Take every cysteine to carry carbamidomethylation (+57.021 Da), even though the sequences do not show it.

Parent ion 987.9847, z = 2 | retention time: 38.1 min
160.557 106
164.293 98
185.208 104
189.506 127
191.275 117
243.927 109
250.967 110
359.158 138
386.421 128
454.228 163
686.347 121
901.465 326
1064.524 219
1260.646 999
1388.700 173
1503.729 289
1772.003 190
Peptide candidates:
1. AGETIDQPVYSFIQHNR: 0.90
Mods: none; Monoisotopic mass: 1973.9595 Da; Error: -2.4 ppm; Intensity explained: 69%; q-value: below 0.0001; Protein: Uridine kinase (Fjoh_0011, A5FP18); Residues: 75-91; Protein's organism: Flavobacterium johnsoniae
Matched peaks: y10 = 1260.65; y7 = 901.47; y12 = 1503.73; y8 = 1064.52; y11 = 1388.70; b5-18 = 454.23; b4 = 359.16; y11-17^2 = 686.35

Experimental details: Sample organism: Flavobacterium johnsoniae UW101. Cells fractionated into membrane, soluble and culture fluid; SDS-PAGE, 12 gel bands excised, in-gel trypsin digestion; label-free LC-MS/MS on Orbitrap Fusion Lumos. The sample: strain: UW101; extract: SDS-PAGE gel bands, trypsin digest. The protein sample was treated with trypsin for digestion. Spectrometer: Orbitrap Fusion Lumos.